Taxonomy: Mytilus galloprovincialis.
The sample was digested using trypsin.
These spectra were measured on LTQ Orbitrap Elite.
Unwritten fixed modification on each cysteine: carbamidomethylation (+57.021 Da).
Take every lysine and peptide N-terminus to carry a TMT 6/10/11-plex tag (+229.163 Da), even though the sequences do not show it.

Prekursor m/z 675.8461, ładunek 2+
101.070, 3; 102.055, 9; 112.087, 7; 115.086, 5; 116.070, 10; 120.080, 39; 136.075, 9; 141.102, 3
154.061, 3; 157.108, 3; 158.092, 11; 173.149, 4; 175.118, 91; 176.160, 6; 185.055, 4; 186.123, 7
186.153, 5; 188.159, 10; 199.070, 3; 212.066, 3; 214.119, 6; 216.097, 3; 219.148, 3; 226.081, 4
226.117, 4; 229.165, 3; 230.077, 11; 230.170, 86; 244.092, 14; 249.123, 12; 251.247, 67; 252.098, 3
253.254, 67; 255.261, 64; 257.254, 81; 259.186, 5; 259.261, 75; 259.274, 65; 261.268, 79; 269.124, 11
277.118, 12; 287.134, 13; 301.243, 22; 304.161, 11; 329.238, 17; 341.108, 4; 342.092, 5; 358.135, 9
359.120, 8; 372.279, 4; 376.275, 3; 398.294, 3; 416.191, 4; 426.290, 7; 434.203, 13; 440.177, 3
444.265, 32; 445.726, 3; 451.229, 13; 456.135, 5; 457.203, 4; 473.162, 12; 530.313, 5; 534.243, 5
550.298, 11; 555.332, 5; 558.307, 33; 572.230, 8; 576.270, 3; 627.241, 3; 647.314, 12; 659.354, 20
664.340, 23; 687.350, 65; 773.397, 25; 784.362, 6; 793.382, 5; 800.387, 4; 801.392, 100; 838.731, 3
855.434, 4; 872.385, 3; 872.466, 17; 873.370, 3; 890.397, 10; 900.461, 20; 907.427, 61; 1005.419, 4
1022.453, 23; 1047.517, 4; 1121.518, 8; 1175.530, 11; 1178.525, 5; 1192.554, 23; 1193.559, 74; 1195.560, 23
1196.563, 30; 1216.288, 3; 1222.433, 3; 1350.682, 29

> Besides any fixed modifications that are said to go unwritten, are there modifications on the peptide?
Nope.

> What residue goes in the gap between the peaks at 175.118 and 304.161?
Spacing 129.043 -> glutamate (E), residue mass 129.043.

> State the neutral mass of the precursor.
The m/z less the proton mass (1.00728), all multiplied by 2, is 1349.678 Da.

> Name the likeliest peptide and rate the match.
- VDNENVFER | 99%

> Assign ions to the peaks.
102.06,immonium E
112.09,immonium R-NH3
120.08,immonium F
157.11,y1-H2O
158.09,y1-NH3
175.12,y1
230.17,intact tag
287.13,y2-NH3
301.24,a1
304.16,y2
329.24,b1
341.11,int(DNE-H2O)
358.14,int(NEN)
359.12,int(DNE)
434.20,y3-NH3
444.27,b2
451.23,y3
457.20,int(NENV)
473.16,int(DNEN)
530.31,a3
550.30,y4
558.31,b3
647.31,y5-NH3
659.35,a4
664.34,y5
687.35,b4
773.40,a5
784.36,b5-NH3
793.38,y6
801.39,b5
872.47,a6
890.40,y7-NH3
900.46,b6
907.43,y7
1005.42,y8-NH3
1022.45,y8
1350.68,prec

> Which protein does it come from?
Ras-related protein Rab-36 (MGAL_10B083014, A0A8B6FAE0), residues 246 to 254; the same sequence is also encoded elsewhere (other genes: 1).

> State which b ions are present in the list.
b1, b2, b3, b4, b5 and b6.

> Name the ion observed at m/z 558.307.
The identity of the m/z 558.307 peak is b3: the first 3 residues (VDN), charge 1+.